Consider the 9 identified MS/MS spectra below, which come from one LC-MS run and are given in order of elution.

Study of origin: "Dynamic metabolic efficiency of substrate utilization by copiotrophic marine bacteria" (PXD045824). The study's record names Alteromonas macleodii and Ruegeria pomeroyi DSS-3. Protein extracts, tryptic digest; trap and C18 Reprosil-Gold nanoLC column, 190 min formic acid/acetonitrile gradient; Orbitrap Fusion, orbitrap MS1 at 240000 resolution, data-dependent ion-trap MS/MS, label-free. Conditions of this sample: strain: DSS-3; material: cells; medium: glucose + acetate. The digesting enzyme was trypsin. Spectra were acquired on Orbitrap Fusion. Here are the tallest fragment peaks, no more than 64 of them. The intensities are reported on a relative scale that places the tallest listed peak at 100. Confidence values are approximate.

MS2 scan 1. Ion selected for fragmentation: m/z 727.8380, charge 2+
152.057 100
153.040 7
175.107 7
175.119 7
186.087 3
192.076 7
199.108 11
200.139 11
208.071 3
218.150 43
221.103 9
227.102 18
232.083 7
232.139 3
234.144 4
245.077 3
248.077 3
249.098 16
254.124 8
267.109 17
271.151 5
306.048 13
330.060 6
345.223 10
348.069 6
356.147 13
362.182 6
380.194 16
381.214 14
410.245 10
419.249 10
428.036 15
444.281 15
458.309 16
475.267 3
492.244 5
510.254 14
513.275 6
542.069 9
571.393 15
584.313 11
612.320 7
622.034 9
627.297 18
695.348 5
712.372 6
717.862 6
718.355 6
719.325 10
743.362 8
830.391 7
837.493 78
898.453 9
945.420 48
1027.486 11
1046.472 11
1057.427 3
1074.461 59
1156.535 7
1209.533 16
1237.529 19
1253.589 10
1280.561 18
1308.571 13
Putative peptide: NRLNNMSDEYAK 99%
PTMs: none
Elemental formula: C59H95N19O22S
Calculated mass: 1453.6620 Da
Error: -0.4 ppm
Backbone bonds with an ion: 8 of 11
Taxon: Ruegeria pomeroyi
Order taken from the database: N1-R2, L3-N5
Ions assigned:
152.057 100 unknown
153.040 7 unknown
175.107 7 unknown
175.119 7 unknown
186.087 3 unknown
192.076 7 unknown
199.108 11 unknown
200.139 11 y2-H2O
208.071 3 unknown
218.150 43 y2
221.103 9 unknown
227.102 18 unknown
232.083 7 unknown
232.139 3 unknown
234.144 4 unknown
245.077 3 unknown
248.077 3 unknown
249.098 16 unknown
254.124 8 b2-NH3
267.109 17 unknown
271.151 5 b2
306.048 13 unknown
330.060 6 unknown
345.223 10 unknown
348.069 6 unknown
356.147 13 unknown
362.182 6 unknown
380.194 16 unknown
381.214 14 y3
410.245 10 unknown
419.249 10 unknown
428.036 15 unknown
444.281 15 unknown
458.309 16 unknown
475.267 3 unknown
492.244 5 y4-H2O
510.254 14 y4
513.275 6 unknown
542.069 9 unknown
571.393 15 unknown
584.313 11 unknown
612.320 7 b5
622.034 9 unknown
627.297 18 unknown
695.348 5 unknown
712.372 6 unknown
717.862 6 unknown
718.355 6 unknown
719.325 10 parent-NH3++
743.362 8 b6
830.391 7 b7
837.493 78 unknown
898.453 9 unknown
945.420 48 b8
1027.486 11 unknown
1046.472 11 a9
1057.427 3 b9-NH3
1074.461 59 b9
1156.535 7 unknown
1209.533 16 a10
1237.529 19 b10
1253.589 10 unknown
1280.561 18 a11
1308.571 13 b11

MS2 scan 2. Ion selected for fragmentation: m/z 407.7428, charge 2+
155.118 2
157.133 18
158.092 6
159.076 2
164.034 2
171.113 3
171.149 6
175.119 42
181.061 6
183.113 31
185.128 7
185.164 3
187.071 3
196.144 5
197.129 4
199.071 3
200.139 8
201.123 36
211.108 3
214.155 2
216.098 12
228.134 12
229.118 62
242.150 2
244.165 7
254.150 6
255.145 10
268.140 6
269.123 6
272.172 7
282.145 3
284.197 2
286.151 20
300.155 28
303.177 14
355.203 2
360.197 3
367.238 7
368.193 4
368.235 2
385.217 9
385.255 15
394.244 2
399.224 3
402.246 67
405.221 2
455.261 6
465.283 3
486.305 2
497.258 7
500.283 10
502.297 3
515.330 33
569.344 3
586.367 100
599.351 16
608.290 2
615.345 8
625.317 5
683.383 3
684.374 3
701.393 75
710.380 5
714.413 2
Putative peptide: LDAIVQR 99%
PTMs: none
Elemental formula: C35H63N11O11
Calculated mass: 813.4709 Da
Error: +0.2 ppm
Backbone bonds with an ion: 6 of 6
Taxon: Ruegeria pomeroyi
Order taken from the database: none
Ions assigned:
155.118 2 unknown
157.133 18 AI-CO internal
158.092 6 y1-NH3
159.076 2 DA-CO internal
164.034 2 unknown
171.113 3 unknown
171.149 6 unknown
175.119 42 y1
181.061 6 unknown
183.113 31 unknown
185.128 7 AI internal
185.164 3 unknown
187.071 3 DA internal
196.144 5 unknown
197.129 4 unknown
199.071 3 unknown
200.139 8 VQ-CO internal
201.123 36 a2
211.108 3 b2-H2O
214.155 2 unknown
216.098 12 unknown
228.134 12 VQ internal
229.118 62 b2
242.150 2 unknown
244.165 7 unknown
254.150 6 unknown
255.145 10 unknown
268.140 6 unknown
269.123 6 unknown
272.172 7 unknown
282.145 3 b3-H2O
284.197 2 AIV internal
286.151 20 y2-NH3
300.155 28 b3
303.177 14 y2
355.203 2 unknown
360.197 3 unknown
367.238 7 unknown
368.193 4 unknown
368.235 2 unknown
385.217 9 y3-NH3
385.255 15 unknown
394.244 2 unknown
399.224 3 DAIV internal
402.246 67 y3
405.221 2 unknown
455.261 6 unknown
465.283 3 unknown
486.305 2 unknown
497.258 7 unknown
500.283 10 unknown
502.297 3 unknown
515.330 33 y4
569.344 3 y5-NH3
586.367 100 y5
599.351 16 unknown
608.290 2 unknown
615.345 8 unknown
625.317 5 unknown
683.383 3 y6-H2O
684.374 3 unknown
701.393 75 y6
710.380 5 unknown
714.413 2 unknown

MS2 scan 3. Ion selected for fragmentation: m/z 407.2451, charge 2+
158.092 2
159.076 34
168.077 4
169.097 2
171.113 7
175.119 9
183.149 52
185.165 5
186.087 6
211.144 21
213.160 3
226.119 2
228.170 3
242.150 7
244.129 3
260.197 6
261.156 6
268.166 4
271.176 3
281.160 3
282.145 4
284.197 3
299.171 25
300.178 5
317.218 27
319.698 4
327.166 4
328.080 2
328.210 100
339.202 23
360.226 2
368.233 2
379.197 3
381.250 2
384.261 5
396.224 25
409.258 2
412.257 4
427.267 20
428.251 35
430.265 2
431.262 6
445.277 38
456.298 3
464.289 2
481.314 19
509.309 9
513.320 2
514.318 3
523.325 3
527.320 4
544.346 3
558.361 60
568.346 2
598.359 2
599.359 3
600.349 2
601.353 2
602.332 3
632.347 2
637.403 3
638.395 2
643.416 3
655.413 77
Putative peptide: SAPLQGLK 99%
PTMs: none
Elemental formula: C36H64N10O11
Calculated mass: 812.4756 Da
Error: +0.1 ppm
Backbone bonds with an ion: 5 of 7
Taxon: Ruegeria pomeroyi
Order taken from the database: S1-A2, L7-K8
Ions assigned:
158.092 2 QG-CO internal
159.076 34 b2
168.077 4 unknown
169.097 2 AP internal
171.113 7 GL internal
175.119 9 unknown
183.149 52 PL-CO internal
185.165 5 unknown
186.087 6 QG internal
211.144 21 PL internal
213.160 3 unknown
226.119 2 unknown
228.170 3 unknown
242.150 7 LQ internal
244.129 3 unknown
260.197 6 y2
261.156 6 unknown
268.166 4 unknown
271.176 3 unknown
281.160 3 unknown
282.145 4 unknown
284.197 3 unknown
299.171 25 LQG internal
300.178 5 unknown
317.218 27 y3
319.698 4 y6-NH3++
327.166 4 unknown
328.080 2 unknown
328.210 100 y6++
339.202 23 PLQ internal
360.226 2 unknown
368.233 2 unknown
379.197 3 unknown
381.250 2 unknown
384.261 5 unknown
396.224 25 PLQG internal
409.258 2 unknown
412.257 4 LQGL internal
427.267 20 y4-H2O
428.251 35 y4-NH3
430.265 2 unknown
431.262 6 unknown
445.277 38 y4
456.298 3 unknown
464.289 2 unknown
481.314 19 unknown
509.309 9 PLQGL internal
513.320 2 unknown
514.318 3 unknown
523.325 3 unknown
527.320 4 unknown
544.346 3 unknown
558.361 60 y5
568.346 2 unknown
598.359 2 unknown
599.359 3 unknown
600.349 2 unknown
601.353 2 unknown
602.332 3 unknown
632.347 2 unknown
637.403 3 unknown
638.395 2 unknown
643.416 3 unknown
655.413 77 y6

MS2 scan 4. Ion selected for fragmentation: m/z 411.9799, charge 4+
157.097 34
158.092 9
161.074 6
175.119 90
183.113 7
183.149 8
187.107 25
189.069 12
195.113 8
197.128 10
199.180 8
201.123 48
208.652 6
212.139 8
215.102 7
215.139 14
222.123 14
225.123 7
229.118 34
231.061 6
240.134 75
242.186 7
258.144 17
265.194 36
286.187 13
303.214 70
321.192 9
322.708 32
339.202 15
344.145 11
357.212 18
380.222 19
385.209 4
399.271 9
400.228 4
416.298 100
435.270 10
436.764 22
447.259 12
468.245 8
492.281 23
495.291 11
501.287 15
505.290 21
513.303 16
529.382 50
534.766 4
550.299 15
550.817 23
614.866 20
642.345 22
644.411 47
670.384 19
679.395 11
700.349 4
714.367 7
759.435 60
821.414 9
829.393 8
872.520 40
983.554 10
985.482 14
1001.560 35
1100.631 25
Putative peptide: MGVEKVELDDLLKR 99%
PTMs: none
Elemental formula: C71H125N19O23S
Calculated mass: 1643.8916 Da
Error: -0.7 ppm
Backbone bonds with an ion: 12 of 13
Taxon: Ruegeria pomeroyi
Order taken from the database: V3-E4
Ions assigned:
157.097 34 GV internal
158.092 9 y1-NH3
161.074 6 a2
175.119 90 y1
183.113 7 unknown
183.149 8 unknown
187.107 25 unknown
189.069 12 b2
195.113 8 unknown
197.128 10 unknown
199.180 8 unknown
201.123 48 VE-CO internal
208.652 6 y3++
212.139 8 unknown
215.102 7 unknown
215.139 14 unknown
222.123 14 unknown
225.123 7 unknown
229.118 34 VE internal
231.061 6 DD internal
240.134 75 EK-H2O internal
242.186 7 LK internal
258.144 17 EK internal
265.194 36 y4++
286.187 13 y2-NH3
303.214 70 y2
321.192 9 unknown
322.708 32 y5++
339.202 15 VEK-H2O internal
344.145 11 LDD internal
357.212 18 VEK internal
380.222 19 y6++
385.209 4 unknown
399.271 9 y3-NH3
400.228 4 unknown
416.298 100 y3
435.270 10 unknown
436.764 22 y7++
447.259 12 unknown
468.245 8 unknown
492.281 23 y8-H2O++
495.291 11 unknown
501.287 15 y8++
505.290 21 y13+++
513.303 16 unknown
529.382 50 y4
534.766 4 unknown
550.299 15 unknown
550.817 23 y9++
614.866 20 y10++
642.345 22 unknown
644.411 47 y5
670.384 19 y11-H2O++
679.395 11 unknown
700.349 4 unknown
714.367 7 unknown
759.435 60 y6
821.414 9 unknown
829.393 8 unknown
872.520 40 y7
983.554 10 y8-H2O
985.482 14 unknown
1001.560 35 y8
1100.631 25 y9

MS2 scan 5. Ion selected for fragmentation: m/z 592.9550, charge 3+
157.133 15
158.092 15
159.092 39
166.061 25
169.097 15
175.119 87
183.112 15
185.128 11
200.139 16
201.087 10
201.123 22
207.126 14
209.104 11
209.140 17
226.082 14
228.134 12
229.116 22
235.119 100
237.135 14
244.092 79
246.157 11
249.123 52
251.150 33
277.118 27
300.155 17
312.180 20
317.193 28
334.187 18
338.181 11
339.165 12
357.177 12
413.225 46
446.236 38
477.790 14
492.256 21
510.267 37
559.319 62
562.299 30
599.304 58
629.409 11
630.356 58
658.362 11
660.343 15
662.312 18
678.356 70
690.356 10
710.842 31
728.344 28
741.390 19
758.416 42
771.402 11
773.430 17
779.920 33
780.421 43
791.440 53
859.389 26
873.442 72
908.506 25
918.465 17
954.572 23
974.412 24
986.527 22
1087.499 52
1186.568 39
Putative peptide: GADLPHVLDMEWTHR 99%
PTMs: none
Elemental formula: C78H117N23O23S
Calculated mass: 1775.8413 Da
Error: +1.0 ppm
Backbone bonds with an ion: 12 of 14
Taxon: Ruegeria pomeroyi
Order taken from the database: G1-D3
Ions assigned:
157.133 15 unknown
158.092 15 y1-NH3
159.092 39 imm(W)
166.061 25 unknown
169.097 15 unknown
175.119 87 y1
183.112 15 unknown
185.128 11 unknown
200.139 16 unknown
201.087 10 unknown
201.123 22 unknown
207.126 14 unknown
209.104 11 unknown
209.140 17 unknown
226.082 14 b3-H2O
228.134 12 unknown
229.116 22 unknown
235.119 100 unknown
237.135 14 unknown
244.092 79 b3
246.157 11 unknown
249.123 52 unknown
251.150 33 unknown
277.118 27 unknown
300.155 17 y4++
312.180 20 y2
317.193 28 unknown
334.187 18 PHV internal
338.181 11 unknown
339.165 12 b4-H2O
357.177 12 b4
413.225 46 y3
446.236 38 unknown
477.790 14 unknown
492.256 21 unknown
510.267 37 unknown
559.319 62 unknown
562.299 30 PHVLD internal
599.304 58 y4
629.409 11 unknown
630.356 58 unknown
658.362 11 unknown
660.343 15 unknown
662.312 18 y10++
678.356 70 unknown
690.356 10 b7
710.842 31 y11++
728.344 28 y5
741.390 19 unknown
758.416 42 unknown
771.402 11 unknown
773.430 17 unknown
779.920 33 unknown
780.421 43 unknown
791.440 53 unknown
859.389 26 y6
873.442 72 unknown
908.506 25 unknown
918.465 17 b9
954.572 23 unknown
974.412 24 y7
986.527 22 unknown
1087.499 52 y8
1186.568 39 y9

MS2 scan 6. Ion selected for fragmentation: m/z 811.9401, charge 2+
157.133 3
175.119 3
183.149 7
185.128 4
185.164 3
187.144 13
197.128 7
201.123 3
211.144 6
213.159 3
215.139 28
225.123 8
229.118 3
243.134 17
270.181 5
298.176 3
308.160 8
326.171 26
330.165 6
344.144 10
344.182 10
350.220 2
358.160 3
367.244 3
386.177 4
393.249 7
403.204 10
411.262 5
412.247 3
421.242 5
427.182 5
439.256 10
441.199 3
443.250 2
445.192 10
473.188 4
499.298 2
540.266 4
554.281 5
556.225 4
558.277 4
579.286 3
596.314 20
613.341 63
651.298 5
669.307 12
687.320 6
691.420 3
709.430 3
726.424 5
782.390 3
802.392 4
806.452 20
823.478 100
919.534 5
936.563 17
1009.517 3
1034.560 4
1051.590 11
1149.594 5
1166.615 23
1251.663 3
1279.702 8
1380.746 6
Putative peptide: ELTIDDLPIPIRNN 99%
PTMs: none
Elemental formula: C71H119N19O24
Calculated mass: 1621.8675 Da
Error: -1.2 ppm
Backbone bonds with an ion: 9 of 13
Taxon: Ruegeria pomeroyi
Order taken from the database: E1-L2, P10-I11, R12-N14
Ions assigned:
157.133 3 unknown
175.119 3 unknown
183.149 7 LP-CO internal
185.128 4 unknown
185.164 3 unknown
187.144 13 unknown
197.128 7 unknown
201.123 3 ID-CO internal
211.144 6 LP internal
213.159 3 unknown
215.139 28 a2
225.123 8 b2-H2O
229.118 3 ID internal
243.134 17 b2
270.181 5 unknown
298.176 3 unknown
308.160 8 unknown
326.171 26 b3-H2O
330.165 6 TID internal
344.144 10 IDD internal
344.182 10 b3
350.220 2 unknown
358.160 3 unknown
367.244 3 PIR internal
386.177 4 y3-NH3
393.249 7 unknown
403.204 10 y3
411.262 5 unknown
412.247 3 y7++
421.242 5 unknown
427.182 5 unknown
439.256 10 b4-H2O
441.199 3 DDLP internal
443.250 2 LTID internal
445.192 10 TIDD internal
473.188 4 unknown
499.298 2 unknown
540.266 4 unknown
554.281 5 b5-H2O
556.225 4 unknown
558.277 4 unknown
579.286 3 unknown
596.314 20 y5-NH3
613.341 63 y5
651.298 5 unknown
669.307 12 b6-H2O
687.320 6 b6
691.420 3 PIPIRN internal
709.430 3 unknown
726.424 5 y6
782.390 3 b7-H2O
802.392 4 unknown
806.452 20 y7-NH3
823.478 100 y7
919.534 5 y8-NH3
936.563 17 y8
1009.517 3 unknown
1034.560 4 y9-NH3
1051.590 11 y9
1149.594 5 y10-NH3
1166.615 23 y10
1251.663 3 unknown
1279.702 8 y11
1380.746 6 y12

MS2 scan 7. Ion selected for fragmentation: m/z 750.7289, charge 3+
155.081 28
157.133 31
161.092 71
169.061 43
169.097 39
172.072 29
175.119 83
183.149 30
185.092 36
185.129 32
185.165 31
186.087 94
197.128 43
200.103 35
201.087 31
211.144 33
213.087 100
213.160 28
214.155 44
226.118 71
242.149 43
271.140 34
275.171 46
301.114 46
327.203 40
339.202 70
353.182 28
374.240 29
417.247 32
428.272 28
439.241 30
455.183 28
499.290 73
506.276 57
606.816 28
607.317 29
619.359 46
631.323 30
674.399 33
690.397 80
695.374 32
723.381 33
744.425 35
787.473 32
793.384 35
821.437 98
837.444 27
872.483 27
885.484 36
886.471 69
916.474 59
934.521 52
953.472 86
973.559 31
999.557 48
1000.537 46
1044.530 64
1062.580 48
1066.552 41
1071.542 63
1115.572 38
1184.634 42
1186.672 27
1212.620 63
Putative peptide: ANPDPTKLYAILTESHPLQAA 90%
PTMs: none
Elemental formula: C101H160N26O32
Calculated mass: 2249.1692 Da
Error: -1.9 ppm
Backbone bonds with an ion: 8 of 20
Taxon: Ruegeria pomeroyi
Order taken from the database: A1-N2, P3-L8, Y9-A10, T13-E14, S15-H16, P17-Q19
Ions assigned:
155.081 28 unknown
157.133 31 unknown
161.092 71 y2
169.061 43 b2-NH3
169.097 39 unknown
172.072 29 unknown
175.119 83 unknown
183.149 30 unknown
185.092 36 unknown
185.129 32 unknown
185.165 31 unknown
186.087 94 b2
197.128 43 unknown
200.103 35 unknown
201.087 31 unknown
211.144 33 unknown
213.087 100 unknown
213.160 28 unknown
214.155 44 unknown
226.118 71 unknown
242.149 43 unknown
271.140 34 y3-H2O
275.171 46 unknown
301.114 46 unknown
327.203 40 PTK internal
339.202 70 PLQ internal
353.182 28 y7-H2O++
374.240 29 unknown
417.247 32 unknown
428.272 28 unknown
439.241 30 unknown
455.183 28 unknown
499.290 73 y5
506.276 57 unknown
606.816 28 unknown
607.317 29 unknown
619.359 46 unknown
631.323 30 unknown
674.399 33 unknown
690.397 80 unknown
695.374 32 unknown
723.381 33 y7
744.425 35 unknown
787.473 32 unknown
793.384 35 unknown
821.437 98 unknown
837.444 27 b8
872.483 27 unknown
885.484 36 unknown
886.471 69 unknown
916.474 59 b17-NH3++
934.521 52 unknown
953.472 86 y9
973.559 31 unknown
999.557 48 unknown
1000.537 46 unknown
1044.530 64 unknown
1062.580 48 unknown
1066.552 41 y10
1071.542 63 b10
1115.572 38 unknown
1184.634 42 b11
1186.672 27 unknown
1212.620 63 unknown

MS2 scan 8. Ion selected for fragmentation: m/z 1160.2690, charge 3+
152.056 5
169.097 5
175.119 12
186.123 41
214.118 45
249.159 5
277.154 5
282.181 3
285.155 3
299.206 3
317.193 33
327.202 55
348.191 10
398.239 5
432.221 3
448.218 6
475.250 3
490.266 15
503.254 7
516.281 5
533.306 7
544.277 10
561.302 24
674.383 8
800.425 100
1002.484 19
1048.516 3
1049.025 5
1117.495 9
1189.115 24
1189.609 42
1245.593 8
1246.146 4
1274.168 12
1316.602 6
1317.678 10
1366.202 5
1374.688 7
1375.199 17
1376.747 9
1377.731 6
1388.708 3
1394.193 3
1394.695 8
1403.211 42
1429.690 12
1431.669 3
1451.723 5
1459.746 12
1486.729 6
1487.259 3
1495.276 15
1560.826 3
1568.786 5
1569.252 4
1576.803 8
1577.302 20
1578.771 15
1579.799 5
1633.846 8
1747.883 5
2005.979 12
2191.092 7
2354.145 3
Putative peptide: NVLYAIGNSGLPALRPVAQDLAQDSDPTVADAAR 99%
PTMs: none
Elemental formula: C150H244N44O51
Calculated mass: 3477.7852 Da
Error: -0.0 ppm
Backbone bonds with an ion: 20 of 33
Taxon: Ruegeria pomeroyi
Order taken from the database: N1-V2, G10-L11, P12-L14, R15-D20, A22-Q23, S25-D26, T28-V29
Ions assigned:
152.056 5 unknown
169.097 5 PA internal
175.119 12 y1
186.123 41 a2
214.118 45 b2
249.159 5 LY-CO internal
277.154 5 LY internal
282.181 3 LPA internal
285.155 3 IGN internal
299.206 3 a3
317.193 33 y3
327.202 55 b3
348.191 10 LYA internal
398.239 5 unknown
432.221 3 y4
448.218 6 unknown
475.250 3 unknown
490.266 15 b4
503.254 7 y5
516.281 5 unknown
533.306 7 a5
544.277 10 b5-NH3
561.302 24 b5
674.383 8 b6
800.425 100 y8
1002.484 19 y10
1048.516 3 y20++
1049.025 5 y20++ M+1
1117.495 9 y11
1189.115 24 y23++
1189.609 42 y23++ M+1
1245.593 8 unknown
1246.146 4 unknown
1274.168 12 y25++
1316.602 6 y13
1317.678 10 y26++
1366.202 5 y27-NH3++
1374.688 7 y27++
1375.199 17 y27++ M+1
1376.747 9 unknown
1377.731 6 unknown
1388.708 3 b27++
1394.193 3 y28-H2O++
1394.695 8 y28-NH3++
1403.211 42 y28++
1429.690 12 y14
1431.669 3 unknown
1451.723 5 unknown
1459.746 12 y29++
1486.729 6 unknown
1487.259 3 unknown
1495.276 15 y30++
1560.826 3 unknown
1568.786 5 unknown
1569.252 4 unknown
1576.803 8 y31++
1577.302 20 y31++ M+1
1578.771 15 unknown
1579.799 5 unknown
1633.846 8 unknown
1747.883 5 unknown
2005.979 12 unknown
2191.092 7 y21-H2O
2354.145 3 unknown

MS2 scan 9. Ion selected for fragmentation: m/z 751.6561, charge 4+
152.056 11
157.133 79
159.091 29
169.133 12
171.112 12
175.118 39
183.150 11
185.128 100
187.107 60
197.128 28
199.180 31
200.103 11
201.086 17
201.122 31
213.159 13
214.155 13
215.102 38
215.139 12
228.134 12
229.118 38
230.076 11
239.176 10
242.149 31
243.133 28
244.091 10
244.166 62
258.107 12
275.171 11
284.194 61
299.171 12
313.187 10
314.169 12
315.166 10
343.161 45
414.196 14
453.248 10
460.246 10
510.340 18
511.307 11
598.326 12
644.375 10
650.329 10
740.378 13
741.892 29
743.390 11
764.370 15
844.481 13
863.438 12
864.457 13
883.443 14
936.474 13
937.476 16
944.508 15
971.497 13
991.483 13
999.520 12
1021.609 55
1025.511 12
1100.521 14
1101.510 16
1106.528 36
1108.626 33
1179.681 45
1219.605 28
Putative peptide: ALVESGADDIEVVAINDLASPETLAHLLK 90%
PTMs: none
Elemental formula: C132H219N33O46
Calculated mass: 3002.5812 Da
Error: +4.7 ppm
Backbone bonds with an ion: 8 of 28
Taxon: Ruegeria pomeroyi
Order taken from the database: A1-L2, S5-E11, V12-L18, P21-A25, H26-K29
Ions assigned:
152.056 11 unknown
157.133 79 a2
159.091 29 unknown
169.133 12 unknown
171.112 12 unknown
175.118 39 unknown
183.150 11 unknown
185.128 100 b2
187.107 60 unknown
197.128 28 unknown
199.180 31 unknown
200.103 11 unknown
201.086 17 unknown
201.122 31 unknown
213.159 13 unknown
214.155 13 unknown
215.102 38 unknown
215.139 12 unknown
228.134 12 unknown
229.118 38 unknown
230.076 11 unknown
239.176 10 unknown
242.149 31 unknown
243.133 28 unknown
244.091 10 GAD internal
244.166 62 unknown
258.107 12 unknown
275.171 11 unknown
284.194 61 b3
299.171 12 AIN internal
313.187 10 unknown
314.169 12 unknown
315.166 10 unknown
343.161 45 IND internal
414.196 14 AIND internal
453.248 10 unknown
460.246 10 unknown
510.340 18 y4
511.307 11 y9++
598.326 12 unknown
644.375 10 unknown
650.329 10 unknown
740.378 13 unknown
741.892 29 unknown
743.390 11 unknown
764.370 15 unknown
844.481 13 y16-H2O++
863.438 12 unknown
864.457 13 y25+++
883.443 14 unknown
936.474 13 unknown
937.476 16 unknown
944.508 15 unknown
971.497 13 unknown
991.483 13 unknown
999.520 12 unknown
1021.609 55 y9
1025.511 12 unknown
1100.521 14 b11
1101.510 16 unknown
1106.528 36 unknown
1108.626 33 y10
1179.681 45 y11
1219.605 28 unknown